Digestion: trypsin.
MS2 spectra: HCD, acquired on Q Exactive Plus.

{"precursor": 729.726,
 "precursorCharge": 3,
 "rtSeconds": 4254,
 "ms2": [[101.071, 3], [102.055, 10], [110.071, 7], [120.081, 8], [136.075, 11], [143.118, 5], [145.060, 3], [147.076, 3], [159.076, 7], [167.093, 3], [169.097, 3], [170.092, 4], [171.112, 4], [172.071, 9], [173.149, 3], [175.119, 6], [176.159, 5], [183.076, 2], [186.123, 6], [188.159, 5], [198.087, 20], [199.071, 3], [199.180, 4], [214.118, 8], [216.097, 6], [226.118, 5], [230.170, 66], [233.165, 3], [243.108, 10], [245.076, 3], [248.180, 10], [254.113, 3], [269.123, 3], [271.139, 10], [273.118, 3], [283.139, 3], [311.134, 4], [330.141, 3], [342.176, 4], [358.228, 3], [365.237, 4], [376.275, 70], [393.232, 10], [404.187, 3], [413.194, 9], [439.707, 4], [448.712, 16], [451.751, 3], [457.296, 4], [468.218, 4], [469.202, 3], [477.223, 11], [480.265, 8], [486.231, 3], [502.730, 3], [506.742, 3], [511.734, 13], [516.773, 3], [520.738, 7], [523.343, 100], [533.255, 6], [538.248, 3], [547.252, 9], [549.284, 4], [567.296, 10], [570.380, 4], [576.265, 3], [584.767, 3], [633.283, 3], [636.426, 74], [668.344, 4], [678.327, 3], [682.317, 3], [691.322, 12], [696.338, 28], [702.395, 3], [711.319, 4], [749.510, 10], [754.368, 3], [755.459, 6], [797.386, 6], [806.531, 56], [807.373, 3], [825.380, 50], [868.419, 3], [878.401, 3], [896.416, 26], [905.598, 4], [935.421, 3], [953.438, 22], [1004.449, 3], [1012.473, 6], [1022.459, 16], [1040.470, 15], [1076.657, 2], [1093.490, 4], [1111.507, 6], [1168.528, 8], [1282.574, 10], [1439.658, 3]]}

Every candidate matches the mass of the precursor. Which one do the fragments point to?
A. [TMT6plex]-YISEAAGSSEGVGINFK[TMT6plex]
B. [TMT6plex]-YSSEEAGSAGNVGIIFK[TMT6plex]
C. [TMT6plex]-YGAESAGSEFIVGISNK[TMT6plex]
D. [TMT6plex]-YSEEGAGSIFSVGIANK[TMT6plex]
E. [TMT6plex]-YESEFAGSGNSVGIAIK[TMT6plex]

B; [TMT6plex]-YSSEEAGSAGNVGIIFK[TMT6plex].

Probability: 0.99
Fragment ions: 102.06 immonium E, 120.08 immonium F, 136.08 immonium Y, 143.12 internal-GI-CO, 145.06 internal-GS, 159.08 internal-SA, 171.11 internal-GI, 172.07 internal-GN, 186.12 internal-NV-CO, 198.09 internal-AGS-H2O, 214.12 internal-NV, 216.10 internal-AGS, 230.17 intact tag, 243.11 internal-AGN, 271.14 internal-GNV, 273.12 internal-GSAG, 330.14 internal-SAGN, 342.18 internal-AGNV, 365.24 a1, 376.28 y1, 393.23 b1, 480.27 b2, 523.34 y2, 549.28 b3-H2O, 567.30 b3, 636.43 y3, 668.34 a4, 678.33 b4-H2O, 696.34 b4, 749.51 y4, 797.39 a5, 806.53 y5, 807.37 b5-H2O, 825.38 b5, 868.42 a6, 878.40 b6-H2O, 896.42 b6, 905.60 y6, 935.42 b7-H2O, 953.44 b7, 1012.47 a8, 1022.46 b8-H2O, 1040.47 b8, 1076.66 y8, 1093.49 b9-H2O, 1111.51 b9, 1168.53 b10, 1282.57 b11